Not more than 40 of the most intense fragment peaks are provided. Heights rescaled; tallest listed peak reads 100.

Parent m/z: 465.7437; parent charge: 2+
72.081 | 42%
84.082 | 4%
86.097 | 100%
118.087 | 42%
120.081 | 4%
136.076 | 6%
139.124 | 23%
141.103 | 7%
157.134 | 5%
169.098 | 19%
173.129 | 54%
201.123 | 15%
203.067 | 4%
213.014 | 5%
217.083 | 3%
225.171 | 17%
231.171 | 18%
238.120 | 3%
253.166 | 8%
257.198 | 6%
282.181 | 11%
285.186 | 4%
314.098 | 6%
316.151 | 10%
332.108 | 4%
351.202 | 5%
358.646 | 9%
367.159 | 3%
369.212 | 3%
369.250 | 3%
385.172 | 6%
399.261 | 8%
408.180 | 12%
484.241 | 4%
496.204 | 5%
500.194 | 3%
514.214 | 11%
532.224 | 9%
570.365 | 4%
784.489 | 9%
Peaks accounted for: 118.087: y1, 231.171: y2, 399.261: y4, 201.123: b2, 316.151: b3, 532.224: b5, 385.172: b4-H2O, 514.214: b5-H2O, 173.129: a2, 141.103: int PA-CO, 169.098: int PA, 203.067: int DS, 217.083: int SE, 282.181: int PAL, 314.098: int DSE-H2O, 332.108: int DSE, 72.081: imm. V, 86.097: imm. L/I
Peptide call: SIDSEPALV
Certainty: 0.99
Other contenders: none close
Theoretical neutral mass: 929.4706 Da; Precursor mass error: +2.4 ppm; Cleavages seen: 5 of 8; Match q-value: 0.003

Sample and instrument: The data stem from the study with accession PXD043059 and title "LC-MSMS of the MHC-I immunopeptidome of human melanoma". The specimen is from Homo sapiens. Recorded for this sample: extract: MHC class I immunoprecipitated peptides. Data were acquired on peptides that had not been treated with a protease. The instrument used was orbitrap.